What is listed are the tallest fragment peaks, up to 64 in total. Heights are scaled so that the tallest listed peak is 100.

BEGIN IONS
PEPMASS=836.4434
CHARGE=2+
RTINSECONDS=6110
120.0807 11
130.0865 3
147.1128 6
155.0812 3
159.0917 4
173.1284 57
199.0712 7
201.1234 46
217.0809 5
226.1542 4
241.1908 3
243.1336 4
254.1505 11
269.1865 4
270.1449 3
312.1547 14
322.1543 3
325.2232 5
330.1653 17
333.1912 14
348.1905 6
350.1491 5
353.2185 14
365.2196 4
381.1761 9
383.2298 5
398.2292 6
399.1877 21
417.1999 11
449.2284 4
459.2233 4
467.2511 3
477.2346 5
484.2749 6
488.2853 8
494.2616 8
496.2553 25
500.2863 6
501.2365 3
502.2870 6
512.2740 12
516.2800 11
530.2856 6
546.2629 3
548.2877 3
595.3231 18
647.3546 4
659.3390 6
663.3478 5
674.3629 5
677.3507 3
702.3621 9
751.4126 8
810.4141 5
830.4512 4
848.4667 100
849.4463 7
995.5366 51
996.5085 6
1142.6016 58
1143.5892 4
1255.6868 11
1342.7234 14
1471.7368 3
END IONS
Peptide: SLESLFFPGVVYWK
Certainty: 0.99
Lower-ranked matches: nothing close
PTMs: none
Elemental formula: C84H118N16O20
Error: +0.8 ppm
Explained intensity: 83%
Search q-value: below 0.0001
Source protein: Uncharacterized protein (SMACR_07351, A0A8S8ZNR5)
Species: Sordaria macrospora
Explained peaks:
mz,ion
147.11,y1
333.19,y2
496.26,y3
595.32,y4
751.41,y6
848.47,y7
995.54,y8
1142.60,y9
1255.69,y10
1342.72,y11
201.12,b2
330.17,b3
417.20,b4
530.29,b5
677.35,b6
130.09,y1-NH3
663.35,y11-NH3++
312.15,b3-H2O
399.19,b4-H2O
512.27,b5-H2O
659.34,b6-H2O
173.13,a2
502.29,a5
155.08,internal-PG
199.07,internal-ES-H2O
217.08,internal-ES
243.13,internal-LE
254.15,internal-PGV
322.15,internal-YW-CO
348.19,internal-SLF
350.15,internal-YW
353.22,internal-PGVV
477.23,internal-ESLF
516.28,internal-PGVVY
548.29,internal-VVYW
702.36,internal-PGVVYW
120.08,imm(F)
159.09,imm(W)

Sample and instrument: Sampled organism(s): Sordaria macrospora. The enzyme used for digestion was trypsin.